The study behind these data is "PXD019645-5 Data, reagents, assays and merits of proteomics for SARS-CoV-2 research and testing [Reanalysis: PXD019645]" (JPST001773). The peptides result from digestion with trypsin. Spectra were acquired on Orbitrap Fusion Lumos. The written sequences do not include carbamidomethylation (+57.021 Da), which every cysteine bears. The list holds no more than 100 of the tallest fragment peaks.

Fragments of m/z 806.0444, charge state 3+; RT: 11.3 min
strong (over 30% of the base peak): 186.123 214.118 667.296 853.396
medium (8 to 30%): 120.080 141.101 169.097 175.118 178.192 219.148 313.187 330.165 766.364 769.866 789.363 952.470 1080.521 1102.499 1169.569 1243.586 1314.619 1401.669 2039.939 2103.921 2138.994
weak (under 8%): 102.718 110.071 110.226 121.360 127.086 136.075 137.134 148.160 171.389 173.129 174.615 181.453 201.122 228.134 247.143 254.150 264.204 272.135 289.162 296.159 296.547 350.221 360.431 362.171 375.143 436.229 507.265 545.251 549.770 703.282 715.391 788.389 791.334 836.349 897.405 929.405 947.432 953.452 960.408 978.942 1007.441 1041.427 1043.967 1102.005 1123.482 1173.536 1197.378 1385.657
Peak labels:
- 175.118: y1 +R
- 289.162: y2 +N
- 436.229: y3 +F
- 507.265: y4 +A
- 667.296: y5 +C
- 766.364: y6 +V
- 853.396: y7 +S
- 952.470: y8 +V
- 1080.521: y9 +Q
- 1243.586: y10 +Y
- 1314.619: y11 +A
- 1401.669: y12 +S
- 769.866: y13²⁺ +H
- 929.405: y16²⁺ +DM(+15.99)G
- 978.942: y17²⁺ +V
- 2103.921: y18 +F
- 1102.005: y19²⁺ +V
- 214.118: b2 +NV
- 313.187: b3 +V
- 1102.499: b10
- 1173.536: b11 +A
- 272.135: y2-NH3
- 789.363: y14-H2O²⁺
- 897.405: y16-CH4SO²⁺
- 2039.939: y18-CH4SO
- 1043.967: y18-NH3²⁺
- 2138.994: y19-CH4SO
- 296.159: b3-NH3
- 186.123: a2
- 219.148: int(VF-CO)
- 228.134: int(QV)
- 247.143: int(VF)
- 362.171: int(FVD)
- 110.071: immonium H
- 120.080: immonium F
- 136.075: immonium Y
Peptide call: NVVFVDM(+15.99)GHSAYQVSVCAFNR [0.99]
Elemental formula: C105H158N30O32S2; Calculated monoisotopic mass: 2415.1100 Da; Precursor error: +0.6 ppm; Intensity explained: 77%; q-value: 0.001; Measured neutral mass: 2415.111 Da